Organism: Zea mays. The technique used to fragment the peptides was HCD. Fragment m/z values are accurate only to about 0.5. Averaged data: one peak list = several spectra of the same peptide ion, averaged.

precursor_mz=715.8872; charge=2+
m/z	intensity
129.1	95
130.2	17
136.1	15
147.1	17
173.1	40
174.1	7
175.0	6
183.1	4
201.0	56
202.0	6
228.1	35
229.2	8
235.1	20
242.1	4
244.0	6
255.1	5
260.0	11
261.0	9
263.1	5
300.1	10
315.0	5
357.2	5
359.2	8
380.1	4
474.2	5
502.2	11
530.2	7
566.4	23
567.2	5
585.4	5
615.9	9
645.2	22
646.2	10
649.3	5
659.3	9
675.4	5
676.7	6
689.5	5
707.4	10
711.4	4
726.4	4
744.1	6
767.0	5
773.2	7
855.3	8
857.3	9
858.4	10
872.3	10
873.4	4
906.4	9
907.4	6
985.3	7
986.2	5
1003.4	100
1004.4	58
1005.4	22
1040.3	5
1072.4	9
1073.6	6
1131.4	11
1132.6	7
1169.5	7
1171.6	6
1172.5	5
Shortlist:
1. SIVKPGC(+57.02)SQDVLK, probability 99%
Modifications: carbamidomethylation on C7
Intensity explained: 60%
Backbone bonds with an ion: 8 of 12
Residues the ladder does not order: S1-I2, G6-Q9
Fragment matches: 129.1 = y1-H2O | 147.1 = y1 | 173.1 = a2 | 183.1 = b2-H2O | 201.0 = b2 | 242.1 = y2-H2O | 260.0 = y2 | 300.1 = b3 | 359.2 = y3 | 474.2 = y4 | 502.2 = y9++ | 566.4 = y10++ | 615.9 = y11++ | 906.4 = y8 | 907.4 = y8 isotope | 985.3 = y9-H2O | 986.2 = y9-H2O isotope | 1003.4 = y9 | 1004.4 = y9 isotope | 1072.4 = b10 | 1073.6 = b10 isotope | 1131.4 = y10 | 1132.6 = y10 isotope | 1171.6 = b11 | 1172.5 = b11 isotope